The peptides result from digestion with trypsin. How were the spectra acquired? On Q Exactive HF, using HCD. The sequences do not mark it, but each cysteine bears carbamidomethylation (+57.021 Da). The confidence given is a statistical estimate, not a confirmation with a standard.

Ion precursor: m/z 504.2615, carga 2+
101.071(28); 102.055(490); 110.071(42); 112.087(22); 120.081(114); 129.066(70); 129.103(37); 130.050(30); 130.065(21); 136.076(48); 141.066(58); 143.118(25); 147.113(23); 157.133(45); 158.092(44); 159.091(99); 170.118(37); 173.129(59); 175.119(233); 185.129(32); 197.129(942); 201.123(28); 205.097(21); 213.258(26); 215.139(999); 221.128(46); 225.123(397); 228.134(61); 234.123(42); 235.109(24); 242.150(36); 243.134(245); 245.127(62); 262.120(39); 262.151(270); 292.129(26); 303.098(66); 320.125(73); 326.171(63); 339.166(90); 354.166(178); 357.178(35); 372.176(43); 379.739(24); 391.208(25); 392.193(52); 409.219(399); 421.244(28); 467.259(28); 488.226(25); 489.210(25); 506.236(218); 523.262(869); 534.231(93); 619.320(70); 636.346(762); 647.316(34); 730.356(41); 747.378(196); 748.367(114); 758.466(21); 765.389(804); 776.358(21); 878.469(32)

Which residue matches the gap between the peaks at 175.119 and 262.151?
With a residue mass of 87.032, serine (S) matches the gap of 87.032.

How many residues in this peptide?
Length: 8 residues.

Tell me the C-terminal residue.
Arginine, i.e. R.

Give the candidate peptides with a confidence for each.
1) ELELNFSR (confidence 99%)

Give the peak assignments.
  175.12 y1
  262.15 y2
  409.22 y3
  523.26 y4
  636.35 y5
  765.39 y6
  878.47 y7
  243.13 b2
  372.18 b3
  158.09 y1-NH3
  245.13 y2-NH3
  391.21 y3-H2O
  392.19 y3-NH3
  506.24 y4-NH3
  619.32 y5-NH3
  747.38 y6-H2O
  748.37 y6-NH3
  225.12 b2-H2O
  354.17 b3-H2O
  102.06 a1
  215.14 a2
  228.13 int(LN)
  234.12 int(NF-CO)
  235.11 int(FS)
  262.12 int(NF)
  339.17 int(ELN-H2O)
  357.18 int(ELN)
  112.09 immonium R-NH3
  120.08 immonium F

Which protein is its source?
Lysine--tRNA ligase, cytoplasmic (KRS1, P15180), residues 386 to 393.

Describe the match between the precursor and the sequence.
That is an error of +0.1 ppm, since the calculated m/z is 504.2615.